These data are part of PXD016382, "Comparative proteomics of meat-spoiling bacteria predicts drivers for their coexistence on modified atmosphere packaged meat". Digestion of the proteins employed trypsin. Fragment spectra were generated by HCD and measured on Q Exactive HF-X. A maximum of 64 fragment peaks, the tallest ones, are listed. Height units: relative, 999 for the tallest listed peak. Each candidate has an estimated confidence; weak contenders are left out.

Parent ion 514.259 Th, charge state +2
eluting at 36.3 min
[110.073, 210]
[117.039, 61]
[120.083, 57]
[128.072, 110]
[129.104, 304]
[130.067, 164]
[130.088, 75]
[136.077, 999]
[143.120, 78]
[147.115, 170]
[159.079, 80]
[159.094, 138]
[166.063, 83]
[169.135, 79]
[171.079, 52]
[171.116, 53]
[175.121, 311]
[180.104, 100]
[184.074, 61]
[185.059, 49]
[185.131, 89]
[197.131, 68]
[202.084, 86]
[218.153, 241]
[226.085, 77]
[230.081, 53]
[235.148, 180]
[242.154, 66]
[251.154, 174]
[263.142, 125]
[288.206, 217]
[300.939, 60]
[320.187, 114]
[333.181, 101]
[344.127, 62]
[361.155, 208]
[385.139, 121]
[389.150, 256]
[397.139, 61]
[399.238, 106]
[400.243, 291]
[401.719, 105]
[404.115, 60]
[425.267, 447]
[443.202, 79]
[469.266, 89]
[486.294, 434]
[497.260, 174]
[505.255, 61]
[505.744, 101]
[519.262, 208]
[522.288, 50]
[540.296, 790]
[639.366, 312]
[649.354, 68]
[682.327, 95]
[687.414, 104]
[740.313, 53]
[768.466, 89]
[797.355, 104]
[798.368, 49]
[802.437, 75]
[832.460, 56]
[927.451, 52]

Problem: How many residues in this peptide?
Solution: 8 residues long.

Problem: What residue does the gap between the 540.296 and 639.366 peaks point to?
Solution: Peak-to-peak difference 99.070; matches valine (V), residue mass 99.068.

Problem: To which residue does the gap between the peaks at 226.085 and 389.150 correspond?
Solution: The residue matching the gap of 163.065 is tyrosine (Y), residue mass 163.063.

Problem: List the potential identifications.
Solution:
#1 (pyro)-QNYVDHIR | 0.99

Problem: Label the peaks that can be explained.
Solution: 110.073: H immonium | 136.077: Y immonium | 175.121: y1 | 226.085: b2 | 235.148: int(YV-CO) | 251.154: int(HI) | 263.142: int(YV) | 288.206: y2 | 320.187: y5++ | 361.155: a3 | 389.150: b3 | 401.719: y6++ | 425.267: y3 | 505.255: precursor-H2O++ | 505.744: precursor-NH3++ | 522.288: y4-H2O | 540.296: y4 | 639.366: y5 | 740.313: b6 | 802.437: y6

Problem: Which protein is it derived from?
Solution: AAA family ATPase (KII88_00785, A0AB35FWG1, Leuconostoc gelidum), residues 548 to 555; number of other genes with the same peptide: 1.

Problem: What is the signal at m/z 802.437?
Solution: The signal at m/z 802.437 corresponds to y6, namely the last 6 residues (YVDHIR), charge 1+.

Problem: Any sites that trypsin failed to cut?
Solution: Missed cleavages: none.

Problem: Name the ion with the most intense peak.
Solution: For m/z 136.077, the assignment is Y immonium: the immonium ion of tyrosine.